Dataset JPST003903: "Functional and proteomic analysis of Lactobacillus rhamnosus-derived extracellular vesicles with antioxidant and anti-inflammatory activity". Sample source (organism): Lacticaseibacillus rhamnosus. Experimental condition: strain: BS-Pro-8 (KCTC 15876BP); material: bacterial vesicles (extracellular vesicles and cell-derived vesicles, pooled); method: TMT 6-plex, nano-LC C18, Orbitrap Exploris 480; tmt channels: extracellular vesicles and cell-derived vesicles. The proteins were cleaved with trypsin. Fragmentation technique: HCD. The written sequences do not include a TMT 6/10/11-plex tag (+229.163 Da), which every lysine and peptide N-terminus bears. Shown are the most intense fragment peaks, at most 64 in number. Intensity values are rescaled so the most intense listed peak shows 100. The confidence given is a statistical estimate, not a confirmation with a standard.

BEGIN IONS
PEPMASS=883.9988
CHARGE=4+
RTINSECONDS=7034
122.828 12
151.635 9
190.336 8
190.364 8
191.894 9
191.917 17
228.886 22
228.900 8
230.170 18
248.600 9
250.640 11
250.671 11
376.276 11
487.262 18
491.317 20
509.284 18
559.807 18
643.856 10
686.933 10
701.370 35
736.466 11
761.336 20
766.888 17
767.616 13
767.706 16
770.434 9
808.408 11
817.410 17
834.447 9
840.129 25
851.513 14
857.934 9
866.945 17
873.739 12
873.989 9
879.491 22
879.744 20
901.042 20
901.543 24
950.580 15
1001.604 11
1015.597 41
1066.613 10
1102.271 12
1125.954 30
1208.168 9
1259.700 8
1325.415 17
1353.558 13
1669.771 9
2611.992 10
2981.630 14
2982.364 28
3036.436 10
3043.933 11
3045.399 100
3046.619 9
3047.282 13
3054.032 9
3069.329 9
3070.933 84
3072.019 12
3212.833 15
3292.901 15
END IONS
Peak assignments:
mz,ion
230.170,whole tag
376.276,y1
491.317,y9+++
509.284,b5++
559.807,b6++
643.856,b8++
686.933,y8++
701.370,b9++
736.466,y9++
766.888,b10++
808.408,b11-H2O++
817.410,b11++
840.129,b17+++
851.513,y11++
857.934,b12-H2O++
866.945,b12++
879.491,prec-H2O++++
879.744,prec-NH3++++
901.042,y12++
901.543,y12++ iso1
950.580,y13++
1015.597,y7
1066.613,y15++
1208.168,y18++
1259.700,b17++
What it could be:
1) DDKAETPADMTVVTEVKPTEAQLK, 99%
Mods: only the fixed ones; Formula: C143[13C]16H266N32[15N]4O50S; Theoretical neutral mass: 3531.9517 Da; Precursor mass error: +4.1 ppm; Explained intensity: 39%; Cleavages seen: 12 of 23; Protein's organism: Lacticaseibacillus rhamnosus; Neutral mass: 3531.966 Da